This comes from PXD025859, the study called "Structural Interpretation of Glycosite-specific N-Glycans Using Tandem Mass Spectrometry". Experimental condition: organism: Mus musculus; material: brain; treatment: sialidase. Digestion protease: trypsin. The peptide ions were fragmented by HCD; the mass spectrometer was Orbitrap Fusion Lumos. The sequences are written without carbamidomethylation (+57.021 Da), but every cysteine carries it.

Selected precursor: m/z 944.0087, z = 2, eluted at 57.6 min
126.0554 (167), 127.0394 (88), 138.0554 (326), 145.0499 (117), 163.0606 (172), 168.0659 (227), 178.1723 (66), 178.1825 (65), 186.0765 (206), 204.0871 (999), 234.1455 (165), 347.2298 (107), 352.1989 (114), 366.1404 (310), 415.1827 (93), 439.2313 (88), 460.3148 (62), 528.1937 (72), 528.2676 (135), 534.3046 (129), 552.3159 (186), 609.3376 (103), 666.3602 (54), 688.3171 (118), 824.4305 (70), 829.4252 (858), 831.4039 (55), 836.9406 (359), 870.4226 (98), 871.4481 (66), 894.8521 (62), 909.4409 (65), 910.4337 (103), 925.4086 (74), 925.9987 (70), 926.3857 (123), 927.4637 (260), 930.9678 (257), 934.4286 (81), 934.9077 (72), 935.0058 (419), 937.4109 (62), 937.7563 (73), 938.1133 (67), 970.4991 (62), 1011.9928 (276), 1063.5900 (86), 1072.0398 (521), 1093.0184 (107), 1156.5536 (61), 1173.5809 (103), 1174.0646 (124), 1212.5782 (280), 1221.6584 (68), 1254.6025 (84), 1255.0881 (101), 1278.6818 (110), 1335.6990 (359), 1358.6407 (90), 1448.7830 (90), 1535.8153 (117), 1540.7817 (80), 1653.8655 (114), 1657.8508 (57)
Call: LTHSLGGGTGSGMGTLLISK
Certainty: low
Alternative assignments: LTHSLGGGTGSGMGTLLLSK [low]
Matched peaks (first sequence): 234.1455 (y2) | 347.2298 (y3) | 460.3148 (y4) | 1063.5900 (y11) | 1221.6584 (y13) | 1278.6818 (y14) | 1335.6990 (y15) | 1448.7830 (y16) | 1535.8153 (y17) | 836.9406 (y18++) | 352.1989 (b3) | 439.2313 (b4) | 552.3159 (b5) | 609.3376 (b6) | 666.3602 (b7) | 824.4305 (b9) | 1156.5536 (b13) | 1540.7817 (b17) | 1653.8655 (b18) | 534.3046 (b5-H2O) | 935.0058 (parent-H2O++)